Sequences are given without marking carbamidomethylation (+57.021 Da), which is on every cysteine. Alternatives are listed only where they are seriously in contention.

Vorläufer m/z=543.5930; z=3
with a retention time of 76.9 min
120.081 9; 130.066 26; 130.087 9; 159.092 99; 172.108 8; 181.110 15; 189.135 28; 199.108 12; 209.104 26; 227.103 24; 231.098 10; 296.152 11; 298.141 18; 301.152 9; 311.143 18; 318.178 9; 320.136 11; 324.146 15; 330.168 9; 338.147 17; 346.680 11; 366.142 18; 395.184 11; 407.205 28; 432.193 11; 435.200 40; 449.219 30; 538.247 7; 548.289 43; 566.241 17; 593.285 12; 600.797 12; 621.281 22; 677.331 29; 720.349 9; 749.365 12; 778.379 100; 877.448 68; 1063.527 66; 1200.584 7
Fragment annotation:
mz,ion
435.20,y3 +MER
877.45,y7
1063.53,y8 +W
1200.58,y9 +H
600.80,y9(2+)
749.37,y12(2+) +PEA
566.24,b5
538.25,a5
298.14,internal PEA
320.14,internal EAH-H2O
330.17,internal TEV
338.15,internal EAH
395.18,internal AHW
621.28,internal PEAHW
159.09,imm(W)
ID: MPEAHWLTEVMER - probable
PTMs: none
Elemental formula: C71H109N19O21S2
Monoisotopic mass: 1627.7487 Da
Mass error: +5.2 ppm
Bond coverage: 5 of 12
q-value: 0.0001

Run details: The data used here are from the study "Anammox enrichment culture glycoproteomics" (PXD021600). The study covers Candidatus Kuenenia stuttgartensis and Candidatus Brocadia sapporoensis. Experimental condition: material: enrichment culture biomass. Digestion was done with trypsin. Peptides were fragmented with HCD and the spectra were recorded on Q Exactive.